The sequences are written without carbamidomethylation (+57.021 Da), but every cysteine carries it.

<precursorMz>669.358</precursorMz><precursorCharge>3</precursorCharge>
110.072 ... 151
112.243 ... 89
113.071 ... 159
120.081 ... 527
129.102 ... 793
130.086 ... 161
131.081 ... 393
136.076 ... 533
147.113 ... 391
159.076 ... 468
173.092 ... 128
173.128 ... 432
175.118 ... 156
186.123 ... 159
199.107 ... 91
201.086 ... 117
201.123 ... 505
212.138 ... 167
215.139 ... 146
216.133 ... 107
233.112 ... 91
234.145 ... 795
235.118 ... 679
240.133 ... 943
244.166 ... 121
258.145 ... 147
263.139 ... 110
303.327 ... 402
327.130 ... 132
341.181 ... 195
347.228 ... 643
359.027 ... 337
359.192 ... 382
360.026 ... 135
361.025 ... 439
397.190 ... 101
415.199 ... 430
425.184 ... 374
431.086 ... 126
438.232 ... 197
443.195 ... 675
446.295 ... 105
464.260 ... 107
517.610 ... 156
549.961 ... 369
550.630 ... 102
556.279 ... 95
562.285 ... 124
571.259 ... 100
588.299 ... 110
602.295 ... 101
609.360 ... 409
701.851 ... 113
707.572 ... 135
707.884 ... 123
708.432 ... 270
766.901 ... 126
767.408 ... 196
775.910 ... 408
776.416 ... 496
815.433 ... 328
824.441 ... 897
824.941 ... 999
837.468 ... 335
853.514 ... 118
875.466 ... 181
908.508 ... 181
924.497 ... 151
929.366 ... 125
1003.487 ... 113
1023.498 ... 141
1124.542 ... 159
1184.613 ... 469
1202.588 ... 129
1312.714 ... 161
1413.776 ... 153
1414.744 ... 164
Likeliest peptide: GTVTPHTKFEAEVYVLSK (0.99)
Mods: none | Elemental formula: C92H144N22O28 | Calculated mass: 2005.0520 Da | Backbone bonds with an ion: 14 of 17
Assigned peaks:
- imm H, 110.072
- imm F, 120.081
- y(1)-H2O, 129.102
- y(1)-NH3, 130.086
- a(2), 131.081
- imm Y, 136.076
- y(1), 147.113
- b(2), 159.076
- internal-EA-CO, 173.092
- internal-TV-CO, 173.128
- internal-TP, 199.107
- internal-EA, 201.086
- internal-TV, 201.123
- y(4)-NH3++, 215.139
- y(2)-H2O, 216.133
- y(2), 234.145
- internal-PH, 235.118
- b(3)-H2O, 240.133
- b(3), 258.145
- internal-VY, 263.139
- b(4)-H2O, 341.181
- y(3), 347.228
- b(4), 359.192
- b(5)-H2O, 438.232
- y(4), 446.295
- internal-PHTK, 464.260
- y(5), 609.360
- y(6), 708.432
- y(13)-H2O++, 766.901
- y(13)-H2O++ iso1, 767.408
- y(13)++, 775.910
- y(13)++ iso1, 776.416
- y(14)-H2O++, 815.433
- y(14)++, 824.441
- y(14)++ iso1, 824.941
- y(7), 837.468
- y(8), 908.508
- y(16)++, 924.497
- y(10), 1184.613
- y(11), 1312.714

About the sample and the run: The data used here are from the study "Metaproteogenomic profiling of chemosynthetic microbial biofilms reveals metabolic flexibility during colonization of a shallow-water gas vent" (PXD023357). Conditions of this sample: organism: microbial mat metagenome (Epsilon- and Gammaproteobacteria); material: filamentous microbial biofilm; setting: shallow-water marine gas vent, about 3 m depth; extract: total protein, Laemmli buffer and urea, in-gel trypsin digest; method: label-free nanoLC-MS/MS, C18, Q Exactive HF, data-dependent acquisition. Digestion was done with trypsin.